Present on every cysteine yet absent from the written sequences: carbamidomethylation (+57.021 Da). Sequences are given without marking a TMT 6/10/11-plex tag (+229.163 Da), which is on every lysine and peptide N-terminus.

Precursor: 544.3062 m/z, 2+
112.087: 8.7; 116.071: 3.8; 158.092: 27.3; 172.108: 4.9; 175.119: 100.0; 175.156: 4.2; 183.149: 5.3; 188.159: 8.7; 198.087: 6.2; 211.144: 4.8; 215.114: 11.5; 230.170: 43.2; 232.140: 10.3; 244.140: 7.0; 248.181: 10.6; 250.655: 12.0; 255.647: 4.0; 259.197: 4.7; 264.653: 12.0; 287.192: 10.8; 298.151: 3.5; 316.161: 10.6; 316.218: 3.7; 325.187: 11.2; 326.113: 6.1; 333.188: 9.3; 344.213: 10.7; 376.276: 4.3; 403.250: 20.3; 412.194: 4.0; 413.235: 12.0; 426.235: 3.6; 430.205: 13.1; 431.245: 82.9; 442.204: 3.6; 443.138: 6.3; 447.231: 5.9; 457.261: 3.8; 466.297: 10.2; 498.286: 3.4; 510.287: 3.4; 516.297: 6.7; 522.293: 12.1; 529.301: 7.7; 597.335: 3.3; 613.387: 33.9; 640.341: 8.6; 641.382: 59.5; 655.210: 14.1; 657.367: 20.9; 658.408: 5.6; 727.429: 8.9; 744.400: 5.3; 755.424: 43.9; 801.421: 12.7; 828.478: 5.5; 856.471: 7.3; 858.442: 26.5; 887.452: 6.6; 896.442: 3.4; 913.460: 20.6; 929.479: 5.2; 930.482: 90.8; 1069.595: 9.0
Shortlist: {"GGSPLNTGR": "confident, 99%"}
Modified residues: only the fixed ones
Formula: C42[13C]4H79N14[15N]O15
Theoretical neutral mass: 1086.5985 Da
Error: -0.6 ppm
Intensity explained: 65%
Source protein: Collagen alpha-3(VI) chain (Col6a3, E9PWQ3)
Location: 1507-1515
Organism: Mus musculus
Measured neutral mass: 1086.598 Da
Residues whose order the peaks leave open: P4-L5
What each peak is: y1 (175.12); b3 (431.25); b5 (641.38); b6 (755.42); whole tag (230.17); a5 (613.39); y1-NH3 (158.09); y6 (657.37); a3 (403.25); y4-NH3 (430.21); y8 (801.42); b3-H2O (413.24); y2-NH3 (215.11); internal-PLN (325.19); b1 (287.19); b2 (344.21); y3-NH3 (316.16); y2 (232.14); y3 (333.19); a6 (727.43); immonium R-NH3 (112.09); y6-NH3 (640.34); b7 (856.47); y4 (447.23); a7 (828.48); internal-PL-CO (183.15); y7 (744.40); internal-PL (211.14); a1 (259.20); a2 (316.22); internal-PLNT (426.24); b4-H2O (510.29)

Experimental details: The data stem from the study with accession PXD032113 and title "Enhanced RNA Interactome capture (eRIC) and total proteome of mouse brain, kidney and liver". In terms of species, the sample is from Mus musculus. Conditions of this sample: strain: C57BL/6J; genotype: wild type. The proteins underwent trypsin digestion. Run on Orbitrap Fusion Lumos.